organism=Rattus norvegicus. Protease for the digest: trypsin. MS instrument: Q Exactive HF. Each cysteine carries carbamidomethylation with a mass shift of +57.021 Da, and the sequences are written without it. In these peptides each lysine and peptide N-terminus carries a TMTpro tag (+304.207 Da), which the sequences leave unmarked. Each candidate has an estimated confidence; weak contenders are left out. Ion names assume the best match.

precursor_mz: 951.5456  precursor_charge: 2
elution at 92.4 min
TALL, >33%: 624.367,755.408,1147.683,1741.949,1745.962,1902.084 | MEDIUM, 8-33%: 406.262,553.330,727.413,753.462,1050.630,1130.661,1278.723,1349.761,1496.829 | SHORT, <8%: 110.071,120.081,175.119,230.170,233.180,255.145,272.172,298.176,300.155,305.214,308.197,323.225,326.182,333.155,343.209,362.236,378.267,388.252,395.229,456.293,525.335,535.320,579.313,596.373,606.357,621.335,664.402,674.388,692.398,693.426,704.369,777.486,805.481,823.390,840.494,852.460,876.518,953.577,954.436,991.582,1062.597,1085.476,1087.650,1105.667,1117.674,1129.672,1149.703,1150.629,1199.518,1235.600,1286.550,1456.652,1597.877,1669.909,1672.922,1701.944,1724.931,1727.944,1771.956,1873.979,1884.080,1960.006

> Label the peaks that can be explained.
175.119 [y1 +R]; 272.172 [y2 +P]; 343.209 [y3 +A]; 456.293 [y4 +I]; 753.462 [y7 +PSL]; 840.494 [y8 +S]; 953.577 [y9 +L]; 1050.630 [y10 +P]; 1147.683 [y11 +P]; 1278.723 [y12 +M]; 1349.761 [y13 +A]; 1496.829 [y14 +F]; 406.262 [b1 +T]; 553.330 [b2 +F]; 624.367 [b3 +A]; 755.408 [b4 +M]; 852.460 [b5 +P]; 1062.597 [b7 +PL]; 255.145 [y2-NH3]; 326.182 [y3-NH3]; 1129.672 [y11-H2O]; 1130.661 [y11-NH3]; 535.320 [b2-H2O]; 606.357 [b3-H2O]; 378.267 [a1]; 525.335 [a2]; 596.373 [a3]; 727.413 [a4]; 1902.084 [prec]; 298.176 [internal PLS]; 308.197 [internal PPL]; 395.229 [internal PPLS]; 579.313 [internal PPLSPS]; 120.081 [immonium F]; 305.214 [whole tag]

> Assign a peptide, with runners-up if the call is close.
{"TFAMPPLSPSLIAPR": 0.99}

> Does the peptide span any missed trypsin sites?
No missed cleavages.

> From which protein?
Intercellular adhesion molecule 5 (Icam5, D4A435), residues 223 to 237.

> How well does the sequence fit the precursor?
Against the calculated m/z of 951.5457, the error is -0.1 ppm.